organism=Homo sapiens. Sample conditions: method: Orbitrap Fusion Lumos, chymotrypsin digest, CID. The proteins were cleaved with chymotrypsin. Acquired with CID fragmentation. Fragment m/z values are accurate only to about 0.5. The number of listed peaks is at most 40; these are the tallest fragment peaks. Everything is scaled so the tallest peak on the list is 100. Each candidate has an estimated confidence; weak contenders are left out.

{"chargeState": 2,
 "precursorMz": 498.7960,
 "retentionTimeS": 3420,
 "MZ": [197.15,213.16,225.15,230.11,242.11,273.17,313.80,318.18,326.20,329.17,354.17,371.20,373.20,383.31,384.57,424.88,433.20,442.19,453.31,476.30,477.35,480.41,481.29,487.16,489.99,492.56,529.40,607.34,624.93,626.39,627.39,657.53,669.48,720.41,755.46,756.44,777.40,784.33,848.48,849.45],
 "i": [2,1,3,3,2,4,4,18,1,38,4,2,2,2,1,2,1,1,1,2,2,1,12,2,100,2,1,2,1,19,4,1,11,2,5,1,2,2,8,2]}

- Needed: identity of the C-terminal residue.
  It is leucine or isoleucine (L/I).

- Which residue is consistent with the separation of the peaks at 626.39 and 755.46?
  The observed gap, 129.07, agrees with the residue mass of glutamate (E), 129.04.

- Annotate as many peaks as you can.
  626.39 = y6+ | 313.80 = y6++ | 755.46 = y7+ +E | 225.15 = b2-NH3+ | 354.17 = b3-NH3+ | 607.34 = b5-NH3+ | 777.40 = b7-NH3+ | 848.48 = b8-NH3+ | 489.99 = precursor-H2O++ | 627.39 = y6+ isotope | 756.44 = y7+ isotope | 849.45 = b8-NH3+ isotope

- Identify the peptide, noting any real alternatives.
  QLEPRLGAL, secure

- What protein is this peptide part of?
  Cadherin-16 (CDH16, O75309), residues 181 to 189.

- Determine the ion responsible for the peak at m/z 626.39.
  m/z 626.39 is labelled y6+, which refers to the last 6 residues (PRLGAL), charge 1+.